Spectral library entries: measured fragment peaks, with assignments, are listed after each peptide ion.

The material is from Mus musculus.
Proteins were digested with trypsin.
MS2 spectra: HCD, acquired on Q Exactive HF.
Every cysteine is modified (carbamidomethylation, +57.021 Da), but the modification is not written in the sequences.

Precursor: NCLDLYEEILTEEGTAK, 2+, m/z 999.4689
120.081 36
129.102 33 [y1-18]
130.065 7
130.085 10 [y1-17]
132.076 55
136.075 22 [Y immonium]
138.055 6
147.112 29 [y1]
159.091 21
175.118 17
197.128 5
200.139 5 [y2-18]
201.123 7 [y2-17]
212.100 5
213.086 17
216.097 6
227.102 9
229.116 7 [LD internal]
244.092 10
245.076 9
247.085 7 [a2]
258.054 8 [b2-17]
258.108 7
258.144 6
259.092 10 [EE internal]
263.138 7
275.079 100 [b2]
280.127 7
297.154 16
304.982 21
342.205 5
357.177 5
370.106 5
372.178 6 [EEI internal]
376.220 15 [y4]
388.167 31 [b3]
389.148 24 [CLD internal]
393.222 6
422.153 6 [YEE internal]
441.142 22
469.137 6
486.161 8 [b4-17]
503.190 49 [b4]
505.261 21 [y5]
554.228 8
572.219 5
616.272 7 [b5]
634.297 18 [y6]
650.267 6
735.352 39 [y7]
763.349 6
773.386 10
848.437 35 [y8]
885.417 5
961.515 23 [y9]
982.000 11
982.492 17
1072.541 5 [y10-18]
1090.555 25 [y10]
1219.600 36 [y11]
1382.666 34 [y12]
1495.752 10 [y13]
1610.770 18 [y14]
1723.845 6 [y15]
Estimated probability: 99%

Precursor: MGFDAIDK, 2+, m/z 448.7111
120.081 98 [F immonium]
129.066 9
129.102 45 [y1-18]
130.086 30 [y1-17]
133.061 4
136.075 12
141.066 5
144.048 7
147.112 49 [y1]
157.133 9 [AI-28 internal]
159.076 8 [DA-28 internal]
161.074 17 [a2]
175.119 14
177.102 24 [GF-28 internal]
183.112 7
185.128 7 [AI internal]
187.071 11 [DA internal]
189.069 27 [b2]
196.144 6
197.128 10
201.123 9 [ID-28 internal]
205.097 22 [GF internal]
214.155 6
224.139 7
226.118 9
229.118 10 [ID internal]
235.106 6 [FD-28 internal]
240.097 6
242.150 8
244.129 11 [y2-18]
245.112 8 [y2-17]
257.161 5
258.109 5
258.144 11
260.139 5
262.139 98 [y2]
263.102 22 [FD internal]
275.171 5
288.203 5
300.155 12 [DAI internal]
304.972 5
320.123 81 [GFD internal]
323.207 4
334.138 24 [FDA internal]
336.137 5 [b3]
341.217 5
346.138 7
357.176 7
362.025 5
363.165 18
375.223 33 [y3]
391.160 71 [GFDA internal]
415.183 7 [DAID internal]
446.260 40 [y4]
458.236 5
459.224 5
460.249 5
470.261 4
474.194 4
476.249 10
504.244 8
561.287 36 [y5]
708.355 23 [y6]
765.375 100 [y7]
Estimated probability: 99%